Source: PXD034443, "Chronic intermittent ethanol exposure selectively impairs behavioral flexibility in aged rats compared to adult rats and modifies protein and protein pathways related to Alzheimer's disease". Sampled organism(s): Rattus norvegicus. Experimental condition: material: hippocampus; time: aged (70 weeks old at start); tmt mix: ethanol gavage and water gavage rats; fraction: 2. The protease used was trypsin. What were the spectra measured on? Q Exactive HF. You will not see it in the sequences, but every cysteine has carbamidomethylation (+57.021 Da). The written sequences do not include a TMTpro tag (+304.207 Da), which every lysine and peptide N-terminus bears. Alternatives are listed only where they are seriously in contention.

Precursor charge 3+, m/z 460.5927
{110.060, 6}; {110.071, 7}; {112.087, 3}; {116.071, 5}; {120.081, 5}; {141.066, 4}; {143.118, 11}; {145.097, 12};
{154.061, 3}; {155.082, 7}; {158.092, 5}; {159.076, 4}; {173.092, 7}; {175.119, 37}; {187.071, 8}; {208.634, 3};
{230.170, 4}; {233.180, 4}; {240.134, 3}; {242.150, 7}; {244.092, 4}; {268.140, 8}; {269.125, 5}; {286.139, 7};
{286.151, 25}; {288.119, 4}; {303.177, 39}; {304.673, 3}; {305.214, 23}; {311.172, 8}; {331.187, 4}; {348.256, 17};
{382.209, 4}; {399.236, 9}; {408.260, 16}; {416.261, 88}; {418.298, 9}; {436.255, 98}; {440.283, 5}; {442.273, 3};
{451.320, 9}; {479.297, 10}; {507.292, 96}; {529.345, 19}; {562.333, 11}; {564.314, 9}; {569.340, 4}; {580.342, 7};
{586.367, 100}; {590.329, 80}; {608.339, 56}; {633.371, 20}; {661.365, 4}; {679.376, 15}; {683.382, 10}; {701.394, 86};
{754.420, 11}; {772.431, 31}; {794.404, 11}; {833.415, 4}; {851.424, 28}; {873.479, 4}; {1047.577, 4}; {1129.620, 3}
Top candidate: SPASM[Oxidation]GIIQR [high, 99%]
Mods: oxidation on M5
Calculated mass: 1378.7563 Da
Share of listed intensity explained: 35%
Backbone bonds with an ion: 5 of 9
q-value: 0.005
Measured neutral mass: 1378.756 Da
Order not shown by the fragments: S1-M5
Annotated peaks: 112.087 [imm. R-NH3], 158.092 [y(1)-NH3], 175.119 [y(1)], 208.634 [y(3)²⁺], 286.151 [y(2)-NH3], 303.177 [y(2)], 305.214 [cleaved tag], 399.236 [y(3)-NH3], 416.261 [y(3)], 529.345 [y(4)], 569.340 [y(5)-NH3], 586.367 [y(5)], 794.404 [b(5)], 833.415 [b(6)-H2O], 851.424 [b(6)]